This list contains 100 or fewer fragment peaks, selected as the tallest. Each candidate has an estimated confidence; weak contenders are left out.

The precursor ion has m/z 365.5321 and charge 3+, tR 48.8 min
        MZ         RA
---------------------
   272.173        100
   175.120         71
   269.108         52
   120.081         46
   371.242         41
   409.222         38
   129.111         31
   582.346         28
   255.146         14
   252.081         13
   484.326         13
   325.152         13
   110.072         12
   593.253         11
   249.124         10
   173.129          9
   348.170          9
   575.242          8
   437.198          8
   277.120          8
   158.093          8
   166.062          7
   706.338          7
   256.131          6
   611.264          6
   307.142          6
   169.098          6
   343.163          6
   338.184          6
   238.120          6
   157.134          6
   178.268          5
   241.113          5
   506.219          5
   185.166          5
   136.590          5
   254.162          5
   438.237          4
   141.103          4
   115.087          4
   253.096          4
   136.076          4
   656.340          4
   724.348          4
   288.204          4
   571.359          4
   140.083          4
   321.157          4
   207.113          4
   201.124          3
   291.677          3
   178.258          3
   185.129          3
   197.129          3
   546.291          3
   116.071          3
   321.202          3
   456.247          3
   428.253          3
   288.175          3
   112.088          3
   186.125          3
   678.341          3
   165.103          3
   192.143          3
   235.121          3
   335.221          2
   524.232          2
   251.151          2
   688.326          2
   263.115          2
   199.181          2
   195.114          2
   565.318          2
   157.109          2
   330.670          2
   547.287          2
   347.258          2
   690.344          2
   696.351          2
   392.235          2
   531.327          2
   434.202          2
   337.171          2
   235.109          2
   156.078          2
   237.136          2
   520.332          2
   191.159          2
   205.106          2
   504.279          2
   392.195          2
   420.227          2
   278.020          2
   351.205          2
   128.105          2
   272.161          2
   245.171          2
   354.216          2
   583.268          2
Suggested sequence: MHPASSLVPR (very strong)
Chemical formula: C47H79N15O13S | Calculated monoisotopic mass: 1093.5702 Da | Share of listed intensity explained: 55% | Backbone bonds with an ion: 7 of 9 | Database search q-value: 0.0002 | Taxon: Rhizobium etli | Stretches of unproven order: M1-H2, P3-A4
Fragment annotation: 110.072 -> Imm-H, 112.088 -> Imm-R-NH3, 136.590 -> y2++, 141.103 -> internal PA-CO, 157.109 -> y1-H2O+, 158.093 -> y1-NH3+, 169.098 -> internal PA, 173.129 -> internal SL-CO, 175.120 -> y1+, 186.125 -> y3++, 197.129 -> internal VP, 201.124 -> internal SL, 235.121 -> internal HP, 238.120 -> internal PAS-H2O, 241.113 -> a2+, 254.162 -> y2-H2O+, 255.146 -> y2-NH3+, 256.131 -> internal PAS, 269.108 -> b2+, 272.173 -> y2+, 343.163 -> internal PASS, 354.216 -> y3-NH3+, 371.242 -> y3+, 437.198 -> b4+, 456.247 -> internal PASSL, 484.326 -> y4+, 506.219 -> b5-H2O+, 524.232 -> b5+, 571.359 -> y5+, 583.268 -> a6+, 593.253 -> b6-H2O+, 611.264 -> b6+, 696.351 -> a7+, 706.338 -> b7-H2O+, 724.348 -> b7+

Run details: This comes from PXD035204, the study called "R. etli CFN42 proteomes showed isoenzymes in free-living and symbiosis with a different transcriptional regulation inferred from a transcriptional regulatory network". The sample comes from Rhizobium etli CFN 42. Recorded for this sample: strain: CFN42; material: bacteroids from root nodules; setting: symbiosis with Phaseolus vulgaris; time: 18 days post-inoculation. Proteins were proteolysed with trypsin. Fragmentation was carried out by HCD, with LTQ as the instrument.